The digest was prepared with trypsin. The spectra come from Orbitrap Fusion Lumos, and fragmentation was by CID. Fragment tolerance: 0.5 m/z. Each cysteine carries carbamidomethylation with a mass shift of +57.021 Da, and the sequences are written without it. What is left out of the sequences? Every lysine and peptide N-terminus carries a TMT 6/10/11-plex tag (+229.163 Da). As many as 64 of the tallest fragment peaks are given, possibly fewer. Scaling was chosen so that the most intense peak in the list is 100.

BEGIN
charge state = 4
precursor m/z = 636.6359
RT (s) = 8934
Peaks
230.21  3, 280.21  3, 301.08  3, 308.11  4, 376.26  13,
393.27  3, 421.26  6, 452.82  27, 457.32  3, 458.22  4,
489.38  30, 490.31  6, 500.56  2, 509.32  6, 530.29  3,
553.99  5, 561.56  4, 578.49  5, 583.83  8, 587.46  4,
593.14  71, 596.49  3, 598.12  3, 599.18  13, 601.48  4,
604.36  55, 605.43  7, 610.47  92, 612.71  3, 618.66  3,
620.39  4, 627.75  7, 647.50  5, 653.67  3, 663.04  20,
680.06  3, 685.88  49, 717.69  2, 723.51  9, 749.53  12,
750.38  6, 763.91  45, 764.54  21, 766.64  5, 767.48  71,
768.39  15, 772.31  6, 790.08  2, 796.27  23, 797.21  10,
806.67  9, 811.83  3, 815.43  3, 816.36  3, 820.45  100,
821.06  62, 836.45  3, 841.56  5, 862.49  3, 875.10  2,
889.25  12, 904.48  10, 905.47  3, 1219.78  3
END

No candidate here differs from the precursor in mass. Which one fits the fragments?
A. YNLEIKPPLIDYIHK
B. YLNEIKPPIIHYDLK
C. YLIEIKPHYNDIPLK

Candidate B, YLNEIKPPIIHYDLK. Matches (b and y ions) = 19 for A, 26 for B and 12 for C.

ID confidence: almost certain
Assignments: {"376.26": "y1", "393.27": "b1", "452.82": "y5++", "489.38": "y2", "490.31": "y2 13C", "509.32": "y6++", "593.14": "b11+++", "599.18": "y11+++", "604.36": "y3", "610.47": "b6++", "620.39": "b3", "663.04": "y9++", "685.88": "b13+++", "723.51": "b14+++", "749.53": "b4 or y4-H2O", "763.91": "b9++", "767.48": "y4", "768.39": "y4 13C", "820.45": "b10++", "841.56": "y10++", "862.49": "b5", "889.25": "b11++ or y11-H2O++", "904.48": "y5", "905.47": "y5 13C", "1219.78": "b6"}